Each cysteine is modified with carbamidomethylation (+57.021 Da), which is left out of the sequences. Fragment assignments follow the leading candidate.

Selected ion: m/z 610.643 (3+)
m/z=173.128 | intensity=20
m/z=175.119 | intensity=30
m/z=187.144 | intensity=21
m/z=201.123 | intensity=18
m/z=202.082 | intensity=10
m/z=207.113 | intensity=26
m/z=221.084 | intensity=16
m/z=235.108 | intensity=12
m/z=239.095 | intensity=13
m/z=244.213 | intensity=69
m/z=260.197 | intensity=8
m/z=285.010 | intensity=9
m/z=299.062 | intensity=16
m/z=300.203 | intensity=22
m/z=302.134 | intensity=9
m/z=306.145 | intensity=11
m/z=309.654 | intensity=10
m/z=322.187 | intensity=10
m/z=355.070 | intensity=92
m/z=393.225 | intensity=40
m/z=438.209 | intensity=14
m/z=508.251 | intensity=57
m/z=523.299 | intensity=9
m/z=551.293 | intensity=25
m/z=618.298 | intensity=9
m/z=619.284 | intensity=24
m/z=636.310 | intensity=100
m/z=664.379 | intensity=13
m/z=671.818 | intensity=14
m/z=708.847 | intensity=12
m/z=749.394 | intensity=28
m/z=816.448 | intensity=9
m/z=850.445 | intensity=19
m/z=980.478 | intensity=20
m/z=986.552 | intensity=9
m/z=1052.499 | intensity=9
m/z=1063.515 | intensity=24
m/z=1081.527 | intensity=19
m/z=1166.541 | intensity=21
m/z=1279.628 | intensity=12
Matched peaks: 175.12 [y1 +R] | 322.19 [y2 +F] | 393.23 [y3 +A] | 508.25 [y4 +D] | 636.31 [y5 +Q] | 749.39 [y6 +L] | 850.45 [y7 +T] | 1052.50 [y9 +SD] | 1166.54 [y10 +N] | 1279.63 [y11 +I] | 708.85 [y12²⁺ +H] | 201.12 [b2 +LS] | 551.29 [b5 +NVH] | 664.38 [b6 +I] | 980.48 [b9 +NSD] | 1081.53 [b10 +T] | 618.30 [y5-H2O] | 619.28 [y5-NH3] | 309.65 [y5-H2O²⁺] | 1063.52 [b10-H2O] | 173.13 [a2] | 523.30 [a5] | 202.08 [internal SN] | 438.21 [internal SNVH]
Interpretation: LSNVHINSDTLQDAFR (very strong)
Chemical formula: C78H124N24O27
Explained intensity: 61%
Cleavages seen: 12 of 15
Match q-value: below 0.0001
Protein's organism: Entamoeba histolytica
Observed mass: 1828.907 Da
Stretches of unproven order: L1-S2, N3-V4, S8-D9

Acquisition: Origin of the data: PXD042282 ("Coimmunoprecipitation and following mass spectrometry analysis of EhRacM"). Species of origin: Entamoeba histolytica HM-1:IMSS. Sample details: strain: HM-1:IMSS; material: trophozoites; genotype: empty vector (pEhEx-HA mock); treatment: DSP crosslinking; medium: BIS medium; extract: anti-HA co-immunoprecipitation eluate. Peptides were produced with trypsin as the protease. Which instrument? Orbitrap Fusion Lumos.